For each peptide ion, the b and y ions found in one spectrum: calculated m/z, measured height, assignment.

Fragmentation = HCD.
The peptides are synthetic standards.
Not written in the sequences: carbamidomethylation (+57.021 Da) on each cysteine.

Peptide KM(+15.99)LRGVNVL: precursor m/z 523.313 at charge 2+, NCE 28
132.10;9 <y1>
231.17;9 <y2>
276.14;2 <b2>
345.21;1 <y3>
351.21;2 <b6 2+>
408.23;44 <b7 2+>
457.77;100 <b8 2+>
501.30;1 <y5>
545.32;2 <b4>
657.40;3 <y6>
701.41;9 <b6>
770.49;12 <y7>
815.46;23 <b7>
914.52;10 <b8>
917.52;21 <y8>

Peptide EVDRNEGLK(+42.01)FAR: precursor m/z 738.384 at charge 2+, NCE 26
175.12;20 <y1>
246.16;2 <y2>
393.22;4 <y3>
563.33;9 <y4>
566.81;100 <y9 2+>
614.29;4 <b5>
615.81;3 <b10 2+>
624.33;3 <y10 2+>
673.86;49 <y11 2+>
733.44;39 <y6>
743.33;22 <b6>
862.48;5 <y7>
913.44;4 <b8>
976.52;17 <y8>
1083.54;15 <b9>
1230.61;11 <b10>
1301.65;13 <b11>

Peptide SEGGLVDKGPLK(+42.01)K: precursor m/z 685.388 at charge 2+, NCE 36
147.11;39 <y1>
217.08;58 <b2>
274.10;13 <b3>
317.22;68 <y2>
331.12;46 <b4>
356.74;3 <y6 2+>
430.30;7 <y3>
444.21;24 <b5>
463.79;12 <y8 2+>
520.33;11 <y9 2+>
527.36;39 <y4>
543.28;8 <b6>
548.84;11 <y10 2+>
577.35;45 <y11 2+>
584.38;100 <y5>
641.87;11 <y12 2+>
658.30;3 <b7>
712.47;70 <y6>
786.40;2 <b8>
827.50;95 <y7>
843.42;15 <b9>
926.57;78 <y8>
1039.65;11 <y9>
1053.56;10 <b11>
1096.67;10 <y10>
1153.69;53 <y11>
1223.66;2 <b12>

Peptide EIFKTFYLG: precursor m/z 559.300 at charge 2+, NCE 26
189.12;100 <y2>
243.13;32 <b2>
352.19;10 <y3>
383.71;1 <b6 2+>
390.20;3 <b3>
465.24;4 <b7 2+>
518.30;3 <b4>
600.30;3 <y5>
619.34;4 <b5>
728.40;23 <y6>
766.41;20 <b6>
875.47;85 <y7>
929.48;100 <b7>

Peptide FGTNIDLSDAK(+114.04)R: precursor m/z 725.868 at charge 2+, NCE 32
175.12;10 <y1>
205.10;8 <b2>
306.14;6 <b3>
417.26;3 <y2>
420.19;10 <b4>
533.27;5 <b5>
603.32;10 <y4>
648.30;2 <b6>
690.35;45 <y5>
761.38;1 <b7>
803.44;37 <y6>
918.46;100 <y7>
1031.55;25 <y8>
1145.59;12 <y9>
1246.64;3 <y10>
1303.66;3 <y11>

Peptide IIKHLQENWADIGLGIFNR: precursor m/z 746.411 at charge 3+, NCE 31
175.12;31 <y1>
227.18;14 <b2>
355.27;11 <b3>
436.23;11 <y3>
488.78;6 <b8 2+>
492.33;6 <b4>
549.31;8 <y4>
581.82;10 <b9 2+>
605.41;4 <b5>
606.34;55 <y5>
617.34;8 <b10 2+>
631.34;27 <y11 2+>
674.85;51 <b11 2+>
688.36;15 <y12 2+>
719.42;25 <y6>
731.40;4 <b12 2+>
733.47;4 <b6>
752.88;58 <y13 2+>
759.91;13 <b13 2+>
776.44;100 <y7>
816.45;4 <b14 2+>
816.91;42 <y14 2+>
873.45;66 <y15 2+>
889.53;31 <y8>
941.98;30 <y16 2+>
976.56;10 <b8>
1004.55;49 <y9>
1006.03;11 <y17 2+>
1062.57;3 <y18 2+>
1075.59;23 <y10>
1233.67;4 <b10>
1261.67;6 <y11>
1348.70;7 <b11>

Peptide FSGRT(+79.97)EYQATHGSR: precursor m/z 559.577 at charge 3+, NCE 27
175.12;9 <y1>
228.62;50 <y4 2+>
235.11;14 <b2>
262.15;3 <y2>
279.14;42 <y5 2+>
314.66;20 <y6 2+>
319.17;51 <y3>
378.69;28 <y7 2+>
456.23;78 <y4>
460.22;26 <y8 2+>
461.18;4 <b7 2+>
524.74;18 <y9 2+>
525.21;36 <b8 2+>
557.28;85 <y5>
560.73;19 <b9 2+>
611.25;7 <b10 2+>
628.32;100 <y6>
679.78;12 <b11 2+>
721.81;45 <y12 2+>
756.37;25 <y7>
758.29;13 <b6>
765.33;67 <y13 2+>
921.35;31 <b7>
1049.41;10 <b8>
1120.45;16 <b9>
1221.49;4 <b10>

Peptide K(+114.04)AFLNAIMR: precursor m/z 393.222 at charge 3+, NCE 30
175.12;37 <y1>
210.13;3 <y3 2+>
306.16;100 <y2>
314.18;22 <b2>
380.21;7 <b6 2+>
419.24;52 <y3>
461.25;77 <b3>
490.28;44 <y4>
574.33;20 <b4>
604.32;48 <y5>
688.38;11 <b5>
717.41;6 <y6>
759.41;9 <b6>

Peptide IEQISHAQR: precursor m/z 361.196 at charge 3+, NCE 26
175.12;15 <y1>
243.13;14 <b2>
256.14;23 <y4 2+>
299.66;35 <y5 2+>
303.18;15 <y2>
356.20;15 <y6 2+>
371.19;3 <b3>
374.21;41 <y3>
420.23;11 <y7 2+>
484.75;27 <y8 2+>
511.27;35 <y4>
598.31;100 <y5>
711.39;46 <y6>